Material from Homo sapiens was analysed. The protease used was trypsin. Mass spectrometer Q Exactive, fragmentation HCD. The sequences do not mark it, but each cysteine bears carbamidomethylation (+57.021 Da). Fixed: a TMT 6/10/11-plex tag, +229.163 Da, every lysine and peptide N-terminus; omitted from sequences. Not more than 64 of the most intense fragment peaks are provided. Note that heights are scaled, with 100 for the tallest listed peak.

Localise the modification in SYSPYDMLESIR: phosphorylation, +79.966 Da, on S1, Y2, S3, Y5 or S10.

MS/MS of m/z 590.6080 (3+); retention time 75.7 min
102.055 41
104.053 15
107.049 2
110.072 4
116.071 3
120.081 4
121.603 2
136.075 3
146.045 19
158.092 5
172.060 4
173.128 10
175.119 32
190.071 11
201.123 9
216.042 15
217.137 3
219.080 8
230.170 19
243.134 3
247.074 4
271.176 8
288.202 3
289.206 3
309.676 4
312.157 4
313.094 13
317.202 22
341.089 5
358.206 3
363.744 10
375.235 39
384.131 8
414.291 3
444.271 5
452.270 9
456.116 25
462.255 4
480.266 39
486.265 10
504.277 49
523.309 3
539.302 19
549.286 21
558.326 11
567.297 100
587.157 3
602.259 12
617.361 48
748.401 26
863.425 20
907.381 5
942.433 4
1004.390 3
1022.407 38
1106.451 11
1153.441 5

Agreement with b(3) at 567.297, y(9)++ at 602.259 and y(8) at 1106.451 is found for Y5 but not for S3. Looking at b(2) at 480.266, b(3) at 567.297 and y(9)++ at 602.259, the match is with Y5, not with Y2. There is a fit between b(1) at 317.202, b(2) at 480.266 and b(3) at 567.297 and Y5, and none between b(1) at 317.202, b(2) at 480.266 and b(3) at 567.297 and S1. The modification sits at Y5, so the peptide is SYSPY(ph)DMLESIR.

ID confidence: secure, 99%
Assigned peaks: 567.297 is b(3), 504.277 is y(4), 617.361 is y(5), 102.055 is imm E, 375.235 is y(3), 480.266 is b(2), 1022.407 is b(6), 175.119 is y(1), 748.401 is y(6), 456.116 is int(PY(ph)D), 317.202 is b(1), 549.286 is b(3)-H2O, 863.425 is y(7), 539.302 is a(3), 230.170 is tag ion, 104.053 is imm M, 216.042 is imm Y(ph), 313.094 is int(PY(ph)-CO), 602.259 is y(9)++, 1106.451 is y(8), 486.265 is y(4)-H2O, 173.128 is int(SI-CO), 452.270 is a(2), 201.123 is int(SI), 219.080 is int(DM-CO), 271.176 is y(2)-NH3, 158.092 is y(1)-NH3, 1153.441 is b(7), 907.381 is b(5), 341.089 is int(PY(ph)), 462.255 is b(2)-H2O, 247.074 is int(DM), 1004.390 is b(6)-H2O, 136.075 is imm Y, 289.206 is a(1), 288.202 is y(2), 358.206 is y(3)-NH3, 587.157 is int(PY(ph)DM), 243.134 is int(LE)